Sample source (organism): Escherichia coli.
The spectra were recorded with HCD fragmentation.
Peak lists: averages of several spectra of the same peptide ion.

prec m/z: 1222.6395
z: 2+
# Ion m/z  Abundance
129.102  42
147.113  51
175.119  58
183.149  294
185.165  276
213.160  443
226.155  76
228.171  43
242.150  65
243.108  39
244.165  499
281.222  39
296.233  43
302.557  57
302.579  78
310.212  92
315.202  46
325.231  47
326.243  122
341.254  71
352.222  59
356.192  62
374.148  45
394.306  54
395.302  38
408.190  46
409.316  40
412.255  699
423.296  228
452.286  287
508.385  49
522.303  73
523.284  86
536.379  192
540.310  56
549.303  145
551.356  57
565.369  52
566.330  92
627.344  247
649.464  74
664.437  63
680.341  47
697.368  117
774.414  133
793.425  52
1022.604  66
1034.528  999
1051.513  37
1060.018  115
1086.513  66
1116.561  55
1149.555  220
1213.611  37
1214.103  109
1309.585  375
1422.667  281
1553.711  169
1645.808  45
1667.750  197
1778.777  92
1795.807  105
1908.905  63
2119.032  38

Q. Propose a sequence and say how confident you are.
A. VILPLLQNMLC[Carbamidomethyl]DPYFSQPAPK (99%)

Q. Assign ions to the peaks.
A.
- y1 +K, 147.11
- y2 +P, 244.17
- y3 +A, 315.20
- y4 +P, 412.26
- y5 +Q, 540.31
- y6 +S, 627.34
- y7 +F, 774.41
- y9 +PY, 1034.53
- y10 +D, 1149.56
- y11 +C[Carbamidomethyl], 1309.59
- y12 +L, 1422.67
- y13 +M, 1553.71
- y14 +N, 1667.75
- y15 +Q, 1795.81
- y16 +L, 1908.91
- y18 +PL, 2119.03
- y18^2, 1060.02
- y19^2 +L, 1116.56
- b2 +VI, 213.16
- b3 +L, 326.24
- b4 +P, 423.30
- b5 +L, 536.38
- b6 +L, 649.46
- b9 +QNM, 1022.60
- y1-H2O, 129.10
- y2-H2O, 226.16
- y5-NH3, 523.28
- y15-NH3, 1778.78
- y18-NH3^2, 1051.51
- a2, 185.17
- a4, 395.30
- a5, 508.39
- int(LQ), 242.15
- int(QN), 243.11
- int(LQN), 356.19
- int(QNM), 374.15
- int(PYF), 408.19
- int(PLLQ), 452.29
- int(PLLQN), 566.33
- int(PLLQNM), 697.37